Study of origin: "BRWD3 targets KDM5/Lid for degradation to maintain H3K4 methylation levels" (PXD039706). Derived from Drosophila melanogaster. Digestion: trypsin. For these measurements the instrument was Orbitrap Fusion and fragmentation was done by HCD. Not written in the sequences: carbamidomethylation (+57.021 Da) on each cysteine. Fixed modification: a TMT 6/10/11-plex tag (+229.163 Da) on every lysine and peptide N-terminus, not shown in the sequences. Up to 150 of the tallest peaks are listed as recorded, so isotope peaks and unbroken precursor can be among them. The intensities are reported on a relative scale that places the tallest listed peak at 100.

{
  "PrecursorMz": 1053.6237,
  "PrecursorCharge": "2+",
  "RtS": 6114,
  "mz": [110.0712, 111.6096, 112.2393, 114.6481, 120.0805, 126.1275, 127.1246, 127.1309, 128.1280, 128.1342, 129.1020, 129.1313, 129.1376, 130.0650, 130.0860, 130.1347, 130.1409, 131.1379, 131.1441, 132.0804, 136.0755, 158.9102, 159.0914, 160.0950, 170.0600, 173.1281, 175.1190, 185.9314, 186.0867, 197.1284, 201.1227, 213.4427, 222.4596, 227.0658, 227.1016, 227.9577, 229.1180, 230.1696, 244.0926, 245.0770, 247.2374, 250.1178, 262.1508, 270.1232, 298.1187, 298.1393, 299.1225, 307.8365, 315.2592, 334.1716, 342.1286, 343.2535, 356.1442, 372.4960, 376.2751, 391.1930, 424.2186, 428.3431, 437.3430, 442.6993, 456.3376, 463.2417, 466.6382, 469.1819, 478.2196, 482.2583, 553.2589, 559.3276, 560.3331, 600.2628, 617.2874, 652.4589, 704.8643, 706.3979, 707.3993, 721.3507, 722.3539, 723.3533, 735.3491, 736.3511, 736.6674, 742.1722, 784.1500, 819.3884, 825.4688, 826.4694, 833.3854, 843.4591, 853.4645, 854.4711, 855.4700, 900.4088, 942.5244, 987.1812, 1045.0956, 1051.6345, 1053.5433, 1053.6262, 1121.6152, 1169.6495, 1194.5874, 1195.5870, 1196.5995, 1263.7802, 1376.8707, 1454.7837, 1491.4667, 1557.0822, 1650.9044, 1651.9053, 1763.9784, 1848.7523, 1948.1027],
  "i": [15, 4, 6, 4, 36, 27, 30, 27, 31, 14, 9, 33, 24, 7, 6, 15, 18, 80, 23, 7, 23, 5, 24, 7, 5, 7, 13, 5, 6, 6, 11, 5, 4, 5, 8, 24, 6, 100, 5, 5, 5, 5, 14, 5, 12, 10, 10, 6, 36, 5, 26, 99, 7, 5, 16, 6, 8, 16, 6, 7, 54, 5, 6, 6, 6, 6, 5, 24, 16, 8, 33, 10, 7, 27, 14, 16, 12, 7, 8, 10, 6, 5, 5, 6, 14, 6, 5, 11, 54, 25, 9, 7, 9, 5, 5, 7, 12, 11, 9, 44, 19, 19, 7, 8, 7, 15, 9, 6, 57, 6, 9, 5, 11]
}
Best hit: LLPVGLDNLVLIPEESR
Reliability: firm, 99%
Alternatives: none
Chemical formula: C93[13C]4H165N22[15N]O28
Monoisotopic mass: 2105.2299 Da
Precursor error: +1.4 ppm
Matched intensity: 53%
Cleavages seen: 12 of 16
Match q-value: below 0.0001
Protein match: Protein hu-li tai shao (hts, Q02645)
Precursor neutral mass: 2105.233 Da
Fragment assignments: 230.17 -> cleaved tag, 343.25 -> b1, 131.14 -> reporter, 1650.90 -> y15, 456.34 -> b2, 1169.65 -> y10, 315.26 -> a1, 129.13 -> reporter, 617.29 -> y5, 128.13 -> reporter, 127.12 -> reporter, 126.13 -> reporter, 127.13 -> reporter, 129.14 -> reporter, 131.14 -> reporter, 130.14 -> reporter, 428.34 -> a2, 130.13 -> reporter, 1454.78 -> y13, 262.15 -> y2, 128.13 -> reporter, 175.12 -> y1, 1053.63 -> p++, 843.46 -> y7, 652.46 -> b4, 1763.98 -> y16, 942.52 -> y8, 1263.78 -> b10, 600.26 -> y5-NH3, 1051.63 -> b8, 1376.87 -> b11, 356.14 -> int. PEE, 1651.91 -> y15 isotope, 391.19 -> y3, 482.26 -> int. PVGLD